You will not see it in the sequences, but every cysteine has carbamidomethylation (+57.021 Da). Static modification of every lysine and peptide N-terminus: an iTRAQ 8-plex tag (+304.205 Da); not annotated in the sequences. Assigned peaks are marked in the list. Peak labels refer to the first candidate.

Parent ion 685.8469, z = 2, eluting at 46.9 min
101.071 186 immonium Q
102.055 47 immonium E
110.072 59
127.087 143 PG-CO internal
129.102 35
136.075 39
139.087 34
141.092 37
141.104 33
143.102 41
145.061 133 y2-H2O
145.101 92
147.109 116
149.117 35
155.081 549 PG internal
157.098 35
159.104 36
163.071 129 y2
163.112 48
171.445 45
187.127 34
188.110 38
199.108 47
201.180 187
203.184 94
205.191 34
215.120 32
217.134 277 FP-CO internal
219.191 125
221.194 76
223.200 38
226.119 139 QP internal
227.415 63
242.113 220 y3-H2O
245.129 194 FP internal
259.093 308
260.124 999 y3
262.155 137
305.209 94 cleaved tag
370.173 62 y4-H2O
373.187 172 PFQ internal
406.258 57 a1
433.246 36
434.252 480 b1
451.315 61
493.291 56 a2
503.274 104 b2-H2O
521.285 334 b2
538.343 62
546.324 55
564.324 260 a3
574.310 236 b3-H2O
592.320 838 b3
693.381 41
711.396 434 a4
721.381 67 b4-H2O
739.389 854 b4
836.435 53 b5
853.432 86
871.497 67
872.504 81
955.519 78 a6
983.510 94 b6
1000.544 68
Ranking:
- ESAFPFQPGS (0.99)
Modified residues: only the fixed ones | Precursor error: -2.1 ppm | Matched intensity: 75% | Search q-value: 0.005

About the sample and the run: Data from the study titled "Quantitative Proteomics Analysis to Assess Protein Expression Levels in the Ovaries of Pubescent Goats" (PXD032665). The sample was sourced from Capra hircus. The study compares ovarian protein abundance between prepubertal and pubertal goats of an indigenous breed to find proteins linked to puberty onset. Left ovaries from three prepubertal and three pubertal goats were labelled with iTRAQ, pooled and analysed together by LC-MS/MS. Conditions of this sample: strain: Anhui white goat; material: ovary; itraq mix: prepubertal and pubertal ovaries. Proteolysis was carried out with trypsin. MS instrument: Q Exactive HF.